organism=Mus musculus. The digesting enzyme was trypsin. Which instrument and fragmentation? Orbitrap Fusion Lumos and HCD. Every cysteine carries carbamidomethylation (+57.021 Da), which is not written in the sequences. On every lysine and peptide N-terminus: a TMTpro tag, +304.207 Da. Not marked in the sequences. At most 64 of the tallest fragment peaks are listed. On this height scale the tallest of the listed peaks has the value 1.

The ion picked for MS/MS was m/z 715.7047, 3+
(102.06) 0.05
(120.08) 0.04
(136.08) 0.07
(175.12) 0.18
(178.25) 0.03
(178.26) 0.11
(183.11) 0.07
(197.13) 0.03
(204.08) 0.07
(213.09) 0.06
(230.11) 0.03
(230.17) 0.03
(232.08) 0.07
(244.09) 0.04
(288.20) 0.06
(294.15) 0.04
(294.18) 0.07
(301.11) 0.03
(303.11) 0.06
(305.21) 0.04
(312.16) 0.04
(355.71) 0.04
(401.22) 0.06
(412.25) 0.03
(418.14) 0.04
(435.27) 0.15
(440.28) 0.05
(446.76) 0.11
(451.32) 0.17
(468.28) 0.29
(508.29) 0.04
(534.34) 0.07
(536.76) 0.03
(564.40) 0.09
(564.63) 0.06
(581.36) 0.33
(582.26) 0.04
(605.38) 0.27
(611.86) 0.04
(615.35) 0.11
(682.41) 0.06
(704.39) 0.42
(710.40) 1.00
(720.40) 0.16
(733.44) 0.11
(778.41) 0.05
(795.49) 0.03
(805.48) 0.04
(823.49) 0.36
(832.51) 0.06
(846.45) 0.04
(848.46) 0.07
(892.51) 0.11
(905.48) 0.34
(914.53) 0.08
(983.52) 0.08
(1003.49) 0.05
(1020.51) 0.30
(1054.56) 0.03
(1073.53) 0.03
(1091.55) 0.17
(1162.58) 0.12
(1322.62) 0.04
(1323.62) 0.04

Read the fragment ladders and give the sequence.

Given a precursor m/z of 715.7047 and a charge of 3+, the neutral mass equals 2144.092 Da.

y ladder from the C-terminus, baseline water + proton = 19.018:
y1 175.12: +156.10 = R
y2 288.20: +113.08 = L/I
y3 435.27: +147.07 = F
y4 534.34: +99.07 = V
y5 605.38: +71.04 = A
y6 720.40: +115.02 = D
y7 848.46: +128.06 = Q
y8 905.48: +57.02 = G
y9 1020.51: +115.03 = D
y10 1091.55: +71.04 = A
y11 1162.58: +71.03 = A
y12 1322.62: +160.04 = C(+57.02)
How far from the last y ion to MH+? 822.48 = unidentified residues

Reading the b ions from the N-terminus, with a proton (1.007) as the start:
b1 468.28: +467.27 = Y with the terminal +304.21
b2 581.36: +113.08 = L/I
b3 710.40: +129.04 = E
b4 823.49: +113.09 = L/I
b5 983.52: +160.03 = C(+57.02)
b6 1054.56: +71.04 = A

Matched to YLEICAADGQDAVFLR, 2144.090 Da calc. The ladders do not distinguish L from I.

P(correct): 99%
Explained peaks: 102.06 is imm E, 120.08 is imm F, 136.08 is imm Y, 175.12 is y1, 204.08 is internal CA-CO, 232.08 is internal CA, 244.09 is internal QD, 288.20 is y2, 301.11 is internal DGQ, 303.11 is internal CAA, 305.21 is cleaved tag, 418.14 is internal CAAD, 435.27 is y3, 440.28 is a1, 468.28 is b1, 534.34 is y4, 581.36 is b2, 605.38 is y5, 682.41 is a3, 710.40 is b3, 720.40 is y6, 795.49 is a4, 805.48 is b4-H2O, 823.49 is b4, 848.46 is y7, 905.48 is y8, 983.52 is b5, 1003.49 is y9-NH3, 1020.51 is y9, 1054.56 is b6, 1073.53 is y10-H2O, 1091.55 is y10, 1162.58 is y11, 1322.62 is y12, 1323.62 is y12+i